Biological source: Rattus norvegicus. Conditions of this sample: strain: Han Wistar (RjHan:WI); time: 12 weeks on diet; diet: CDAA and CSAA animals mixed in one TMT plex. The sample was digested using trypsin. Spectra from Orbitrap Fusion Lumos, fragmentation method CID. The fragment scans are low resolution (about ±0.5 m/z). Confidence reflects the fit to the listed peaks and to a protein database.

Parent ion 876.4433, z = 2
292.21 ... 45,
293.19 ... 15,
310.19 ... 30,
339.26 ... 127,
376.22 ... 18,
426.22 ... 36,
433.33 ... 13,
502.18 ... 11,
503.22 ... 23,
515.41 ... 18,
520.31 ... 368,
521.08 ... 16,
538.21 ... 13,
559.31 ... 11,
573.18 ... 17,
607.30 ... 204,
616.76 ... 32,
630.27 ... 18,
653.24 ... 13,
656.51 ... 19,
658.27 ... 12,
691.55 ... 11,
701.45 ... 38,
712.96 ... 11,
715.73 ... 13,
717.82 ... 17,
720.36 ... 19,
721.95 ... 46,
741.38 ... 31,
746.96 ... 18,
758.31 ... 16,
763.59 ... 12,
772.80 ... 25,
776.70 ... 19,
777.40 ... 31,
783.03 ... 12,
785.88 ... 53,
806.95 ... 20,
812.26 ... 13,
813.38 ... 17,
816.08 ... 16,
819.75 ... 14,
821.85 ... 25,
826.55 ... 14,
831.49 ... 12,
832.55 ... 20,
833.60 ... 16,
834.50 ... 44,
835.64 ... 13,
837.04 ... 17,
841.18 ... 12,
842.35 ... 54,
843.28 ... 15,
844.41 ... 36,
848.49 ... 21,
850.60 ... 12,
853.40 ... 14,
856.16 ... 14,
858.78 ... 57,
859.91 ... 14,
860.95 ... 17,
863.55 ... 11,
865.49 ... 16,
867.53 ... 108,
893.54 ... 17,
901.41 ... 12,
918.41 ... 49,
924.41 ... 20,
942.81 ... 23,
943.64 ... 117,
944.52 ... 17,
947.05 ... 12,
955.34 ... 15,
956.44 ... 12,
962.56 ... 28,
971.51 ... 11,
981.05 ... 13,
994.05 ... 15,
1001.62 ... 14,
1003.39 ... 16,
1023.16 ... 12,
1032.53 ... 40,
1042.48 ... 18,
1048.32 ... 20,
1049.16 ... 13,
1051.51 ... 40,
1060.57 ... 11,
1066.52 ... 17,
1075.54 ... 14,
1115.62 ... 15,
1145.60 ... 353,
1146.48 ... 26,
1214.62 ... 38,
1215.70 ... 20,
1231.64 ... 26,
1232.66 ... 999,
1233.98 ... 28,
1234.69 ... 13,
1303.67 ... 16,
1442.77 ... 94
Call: (tmt)-ALTDAGC(cam)NLSPLQY
Probability: 99%
Modifications: a TMT 6/10/11-plex tag on the N-terminus and carbamidomethylation on C7
Molecular formula: C73[13C]4H123N18[15N]O25S
Calculated monoisotopic mass: 1750.8763 Da
Intensity explained: 59%
Backbone bonds with an ion: 6 of 13
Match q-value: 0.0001
Protein match: Sec1 family domain-containing protein 1 (Scfd1, Q62991)
Residues: 474-487
Organism: Rattus norvegicus
Observed mass: 1750.872 Da
Termini: one end was not made by the enzyme
Fragment annotation:
mz,ion
310.19,y2
520.31,y4
607.30,y5
834.50,y7
1051.51,y9
701.45,b5
918.41,b7
1032.53,b8
1145.60,b9
1232.66,b10
1442.77,b12
292.21,y2-H2O
503.22,y4-NH3
1214.62,b10-H2O
867.53,parent-H2O++
835.64,y7 M+1
1146.48,b9 M+1